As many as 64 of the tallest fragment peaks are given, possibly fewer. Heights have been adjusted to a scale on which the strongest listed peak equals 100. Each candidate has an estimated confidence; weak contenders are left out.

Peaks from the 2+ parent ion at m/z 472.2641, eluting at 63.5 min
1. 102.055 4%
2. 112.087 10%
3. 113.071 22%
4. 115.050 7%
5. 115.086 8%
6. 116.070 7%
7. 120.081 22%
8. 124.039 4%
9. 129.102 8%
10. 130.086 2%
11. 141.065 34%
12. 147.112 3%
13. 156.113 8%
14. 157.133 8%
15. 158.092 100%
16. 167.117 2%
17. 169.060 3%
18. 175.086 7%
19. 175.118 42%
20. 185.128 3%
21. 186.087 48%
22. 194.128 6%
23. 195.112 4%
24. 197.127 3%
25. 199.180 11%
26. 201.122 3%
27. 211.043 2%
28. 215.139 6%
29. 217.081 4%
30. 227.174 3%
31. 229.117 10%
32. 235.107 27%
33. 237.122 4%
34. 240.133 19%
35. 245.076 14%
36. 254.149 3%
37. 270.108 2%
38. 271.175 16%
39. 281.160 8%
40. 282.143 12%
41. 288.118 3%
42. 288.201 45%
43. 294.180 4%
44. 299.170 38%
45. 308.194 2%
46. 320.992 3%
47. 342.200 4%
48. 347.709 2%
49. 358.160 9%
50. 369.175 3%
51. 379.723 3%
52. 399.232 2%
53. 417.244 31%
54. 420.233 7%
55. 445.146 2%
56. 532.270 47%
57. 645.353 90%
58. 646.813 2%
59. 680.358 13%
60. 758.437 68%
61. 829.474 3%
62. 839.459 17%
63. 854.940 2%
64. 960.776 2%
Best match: NALDTGKPK
How sure: 90%
Molecular formula: C40H70N12O14
Precursor mass error: +0.2 ppm
Intensity explained: 47%
Bonds covered: 4 of 8
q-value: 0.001
Source protein: BMA-OCRL-1 (bma-ocrl-1.1, A0A0I9R385)
Organism: Brugia malayi
Stretches of unproven order: D4-P8
Peak labels: 158.09 a2, 645.35 y6, 758.44 y7, 186.09 b2, 299.17 b3, 271.18 a3, 282.14 b3-NH3, 229.12 int. LD, 157.13 int. AL-CO, 281.16 b3-H2O, 129.10 y1-H2O, 217.08 int. DT, 379.72 y7²⁺, 147.11 y1, 185.13 int. AL, 829.47 y8, 201.12 int. LD-CO, 169.06 b2-NH3, 130.09 y1-NH3

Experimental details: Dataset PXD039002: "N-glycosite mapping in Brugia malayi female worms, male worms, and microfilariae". Derived from Brugia malayi. The enzyme used for digestion was trypsin. Data were collected with HCD fragmentation on Q Exactive.